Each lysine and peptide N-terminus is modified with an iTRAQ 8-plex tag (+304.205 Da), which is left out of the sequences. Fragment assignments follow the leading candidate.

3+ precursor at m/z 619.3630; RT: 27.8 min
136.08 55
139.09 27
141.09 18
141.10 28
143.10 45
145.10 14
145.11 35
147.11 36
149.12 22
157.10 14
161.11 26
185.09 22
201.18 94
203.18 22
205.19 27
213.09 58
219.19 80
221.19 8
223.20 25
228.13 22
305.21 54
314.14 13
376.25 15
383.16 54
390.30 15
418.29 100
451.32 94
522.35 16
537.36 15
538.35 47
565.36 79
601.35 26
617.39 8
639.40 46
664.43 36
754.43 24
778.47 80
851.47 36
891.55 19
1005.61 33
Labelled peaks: 451.32 is y1, 538.35 is y2, 639.40 is y3, 754.43 is y4, 851.47 is y5, 418.29 is b1, 565.36 is b2, 664.43 is b3, 778.47 is b5, 891.55 is b6, 1005.61 is b7, 390.30 is a1, 537.36 is a2, 157.10 is VG internal, 185.09 is PD-CO internal, 213.09 is PD internal, 228.13 is LN internal, 314.14 is PDT internal, 305.21 is whole tag
Proposed sequence: IFVGGLNPDTSK
Posterior probability: 0.99
Modifications: only the fixed ones
Calculated mass: 1855.0665 Da
Matched intensity: 54%
Protein: Heterogeneous nuclear ribonucleoprotein A/B (A0A3Q1HAS9)
Position in protein: 158-169
Precursor neutral mass: 1855.067 Da
Order not fixed by the main ion series: none

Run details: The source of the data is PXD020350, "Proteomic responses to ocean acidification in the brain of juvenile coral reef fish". The biological material was derived from Acanthochromis polyacanthus. Digestion of the proteins employed trypsin. Mass spectrometer used: Q Exactive HF.